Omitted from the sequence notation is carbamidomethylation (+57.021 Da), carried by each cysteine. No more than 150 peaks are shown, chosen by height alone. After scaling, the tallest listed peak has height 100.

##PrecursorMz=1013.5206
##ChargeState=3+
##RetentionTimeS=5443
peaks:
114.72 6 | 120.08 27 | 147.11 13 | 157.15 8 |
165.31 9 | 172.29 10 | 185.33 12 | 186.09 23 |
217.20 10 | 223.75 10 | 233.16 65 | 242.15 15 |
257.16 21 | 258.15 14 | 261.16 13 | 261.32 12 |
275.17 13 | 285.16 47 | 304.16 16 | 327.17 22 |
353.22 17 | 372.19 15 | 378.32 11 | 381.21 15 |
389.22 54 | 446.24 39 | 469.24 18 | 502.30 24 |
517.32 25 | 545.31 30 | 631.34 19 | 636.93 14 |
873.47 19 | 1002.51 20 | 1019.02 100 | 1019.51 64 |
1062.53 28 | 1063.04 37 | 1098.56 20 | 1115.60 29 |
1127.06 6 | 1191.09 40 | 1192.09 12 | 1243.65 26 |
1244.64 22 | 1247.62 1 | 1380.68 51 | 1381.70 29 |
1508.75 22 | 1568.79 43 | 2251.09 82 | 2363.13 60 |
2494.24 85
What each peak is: [(147.11, "y1 +K"), (275.17, "y2 +Q"), (502.30, "y4 +LN"), (631.34, "y5 +E"), (873.47, "y7 +EL"), (1115.60, "y9 +LE"), (1243.65, "y10 +Q"), (1568.79, "y13 +TSH"), (1062.53, "y19^2"), (1191.09, "y22^2 +EGA"), (2494.24, "y23 +I"), (1247.62, "y23^2"), (261.16, "b2 +FI"), (389.22, "b3 +Q"), (446.24, "b4 +G"), (545.31, "b5 +V"), (1002.51, "b10"), (1019.02, "b20^2"), (257.16, "y2-H2O"), (258.15, "y2-NH3"), (1098.56, "y9-NH3"), (2363.13, "y22-H2O"), (1380.68, "y26-H2O^2"), (372.19, "b3-NH3"), (233.16, "a2"), (517.32, "a5"), (186.09, "internal-QG"), (242.15, "internal-IQ"), (285.16, "internal-QGV"), (327.17, "internal-ASPA"), (120.08, "imm(F)")]
Candidates:
* FIQGVIEGASPASNVTSHQLEELELNQK, confident
Modifications: none; Chemical formula: C132H212N36O46; Precursor error: +1.4 ppm; Species: Staphylococcus aureus; Stretches of unproven order: F1-I2, E7-A9, P11-V15, T16-H18, E22-L23, L25-N26

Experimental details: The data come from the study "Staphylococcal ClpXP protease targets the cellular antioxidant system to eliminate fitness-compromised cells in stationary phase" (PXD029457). Species of origin: Staphylococcus aureus. Protein digestion was performed with trypsin. The instrument was Orbitrap Fusion Lumos.